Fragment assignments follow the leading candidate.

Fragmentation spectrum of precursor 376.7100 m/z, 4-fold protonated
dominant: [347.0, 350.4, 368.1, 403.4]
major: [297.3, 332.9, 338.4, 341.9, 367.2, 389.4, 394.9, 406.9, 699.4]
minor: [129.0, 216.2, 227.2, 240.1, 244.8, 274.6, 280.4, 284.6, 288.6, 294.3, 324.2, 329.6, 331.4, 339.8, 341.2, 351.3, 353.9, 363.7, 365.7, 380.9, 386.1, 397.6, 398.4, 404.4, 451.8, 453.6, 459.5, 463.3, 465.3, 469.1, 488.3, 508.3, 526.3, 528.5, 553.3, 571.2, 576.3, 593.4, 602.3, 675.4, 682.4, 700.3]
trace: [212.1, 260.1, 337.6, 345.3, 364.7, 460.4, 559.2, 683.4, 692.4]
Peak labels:
- y6 2+, 350.4
- b6 2+, 347.0
- b7 2+, 403.4
- y7 2+, 406.9
- y6, 699.4
- b5 2+, 297.3
- b5, 593.4
- y6 isotope, 700.3
- y6-NH3, 682.4
- y5, 602.3
- y4, 488.3
- y2, 294.3
- b6, 692.4
- y6-NH3 isotope, 683.4
Candidate sequences:
1. VKHNNVIPNGHFK (confidence 99%)
Mods: none
Calculated mass: 1502.8106 Da
Bonds covered: 6 of 12
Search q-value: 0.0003
Observed mass: 1502.811 Da

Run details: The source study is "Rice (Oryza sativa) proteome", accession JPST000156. Species: Oryza sativa. Sample conditions: material: undifferentiated cultured cells; extract: tryptic digest. Proteins were subjected to digestion with trypsin. Acquisition instrument: LTQ Orbitrap. The fragment scans are low resolution (about ±0.5 m/z).